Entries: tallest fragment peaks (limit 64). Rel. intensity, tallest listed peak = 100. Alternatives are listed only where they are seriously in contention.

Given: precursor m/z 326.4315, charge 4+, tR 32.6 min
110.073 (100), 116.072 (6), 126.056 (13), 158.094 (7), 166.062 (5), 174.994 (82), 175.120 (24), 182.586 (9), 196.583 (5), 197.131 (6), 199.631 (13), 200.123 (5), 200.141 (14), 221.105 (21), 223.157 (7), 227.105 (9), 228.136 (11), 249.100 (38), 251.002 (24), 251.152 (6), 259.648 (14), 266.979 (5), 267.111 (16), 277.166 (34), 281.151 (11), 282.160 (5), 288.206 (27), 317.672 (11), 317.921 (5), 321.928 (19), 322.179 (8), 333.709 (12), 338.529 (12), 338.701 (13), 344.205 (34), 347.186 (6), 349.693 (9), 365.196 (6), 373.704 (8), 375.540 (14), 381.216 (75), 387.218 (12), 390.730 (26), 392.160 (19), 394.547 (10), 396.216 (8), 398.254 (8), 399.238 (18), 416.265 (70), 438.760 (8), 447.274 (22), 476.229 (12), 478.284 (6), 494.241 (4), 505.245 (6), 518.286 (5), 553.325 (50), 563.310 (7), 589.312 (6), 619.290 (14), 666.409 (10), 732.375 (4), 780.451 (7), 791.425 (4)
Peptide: (+42.01)-TEHINIHQLR - 99%
PTMs: acetylation on the N-terminus
Elemental formula: C56H91N19O17
Theoretical neutral mass: 1301.6840 Da
Mass error: +9.8 ppm
Intensity explained: 61%
Bonds covered: 9 of 9
Organism: Homo sapiens
Measured neutral mass: 1301.697 Da
Peak annotations:
110.073 100 immonium H
116.072 6 a1
126.056 13 ?
158.094 7 y1-NH3
166.062 5 ?
174.994 82 ?
175.120 24 y1
182.586 9 ?
196.583 5 b3-H2O²⁺
197.131 6 ?
199.631 13 ?
200.123 5 y3-NH3²⁺
200.141 14 internal IN-CO
221.105 21 ?
223.157 7 internal HI-CO
227.105 9 ?
228.136 11 internal IN
249.100 38 internal EH-H2O
251.002 24 ?
251.152 6 internal HI
259.648 14 ?
266.979 5 ?
267.111 16 internal EH
277.166 34 y4²⁺
281.151 11 ?
282.160 5 ?
288.206 27 y2
317.672 11 ?
317.921 5 ?
321.928 19 prec-H2O⁴⁺
322.179 8 prec-H2O⁴⁺ isotope
333.709 12 y5²⁺
338.529 12 ?
338.701 13 ?
344.205 34 y8³⁺
347.186 6 ?
349.693 9 ?
365.196 6 internal HIN
373.704 8 ?
375.540 14 ?
381.216 75 ?
387.218 12 y9³⁺
390.730 26 y6²⁺
392.160 19 b3-H2O
394.547 10 ?
396.216 8 ?
398.254 8 y3-H2O
399.238 18 y3-NH3
416.265 70 y3
438.760 8 y7-NH3²⁺
447.274 22 y7²⁺
476.229 12 ?
478.284 6 internal HINI
494.241 4 internal EHIN
505.245 6 b4-H2O
518.286 5 ?
553.325 50 y4
563.310 7 ?
589.312 6 ?
619.290 14 b5-H2O
666.409 10 y5
732.375 4 b6-H2O
780.451 7 y6
791.425 4 ?

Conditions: Taxonomy: Homo sapiens. Protein digestion was performed with trypsin. Fragmented using HCD.